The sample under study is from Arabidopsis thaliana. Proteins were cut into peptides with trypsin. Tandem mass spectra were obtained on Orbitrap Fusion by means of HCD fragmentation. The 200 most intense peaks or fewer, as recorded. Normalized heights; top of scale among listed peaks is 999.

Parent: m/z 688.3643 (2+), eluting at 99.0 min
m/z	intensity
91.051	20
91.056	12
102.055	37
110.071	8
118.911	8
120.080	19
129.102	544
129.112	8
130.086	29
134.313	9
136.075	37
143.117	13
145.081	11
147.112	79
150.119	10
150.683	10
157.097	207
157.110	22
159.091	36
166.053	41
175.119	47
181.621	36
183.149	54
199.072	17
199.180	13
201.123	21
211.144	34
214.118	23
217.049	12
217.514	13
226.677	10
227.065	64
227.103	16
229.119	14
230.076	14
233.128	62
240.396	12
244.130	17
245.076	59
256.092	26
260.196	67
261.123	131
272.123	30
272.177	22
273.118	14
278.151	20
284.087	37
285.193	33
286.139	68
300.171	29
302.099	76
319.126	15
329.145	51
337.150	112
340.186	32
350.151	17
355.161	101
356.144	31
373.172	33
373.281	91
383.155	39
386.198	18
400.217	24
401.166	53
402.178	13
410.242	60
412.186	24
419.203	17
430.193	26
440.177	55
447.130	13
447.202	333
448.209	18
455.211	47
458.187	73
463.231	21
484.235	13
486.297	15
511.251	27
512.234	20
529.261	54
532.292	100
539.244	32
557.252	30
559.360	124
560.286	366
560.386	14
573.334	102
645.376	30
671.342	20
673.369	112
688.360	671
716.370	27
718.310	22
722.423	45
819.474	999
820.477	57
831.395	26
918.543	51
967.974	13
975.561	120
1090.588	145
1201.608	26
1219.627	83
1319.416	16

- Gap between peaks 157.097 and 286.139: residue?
  The two peaks differ by 129.042; this matches glutamate (E), residue mass 129.043.

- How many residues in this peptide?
  A total of 12 residues.

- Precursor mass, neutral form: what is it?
  Evaluating 2 × (m/z − 1.00728) gives 1374.714 Da.

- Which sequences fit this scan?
  GVEDGVPYWLIK
Confidence: secure, 99%

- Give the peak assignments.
  102.055: imm. E; 129.102: a2; 130.086: y1-17; 136.075: imm. Y; 147.112: y1; 157.097: b2; 159.091: imm. W; 201.123: internal VE-28; 227.065: internal ED-18; 229.119: internal VE; 233.128: internal PY-28; 245.076: internal ED; 260.196: y2; 261.123: internal PY; 272.123: internal DGV; 272.177: internal WL-28; 284.087: internal EDG-18; 286.139: b3; 300.171: internal WL; 302.099: internal EDG; 350.151: internal YW; 373.172: a4; 373.281: y3; 383.155: b4-18; 401.166: b4; 410.242: y6^2; 430.193: a5; 440.177: b5-18; 447.202: internal PYW; 448.209: internal PYW isotope; 458.187: b5; 463.231: internal YWL; 529.261: a6; 539.244: b6-18; 557.252: b6; 559.360: y4; 560.286: internal PYWL; 673.369: internal PYWLI; 688.360: parent^2; 722.423: y5; 819.474: y6; 820.477: y6 isotope; 918.543: y7; 975.561: y8; 1090.588: y9; 1219.627: y10

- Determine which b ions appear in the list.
  b2, b3, b4, b5 and b6.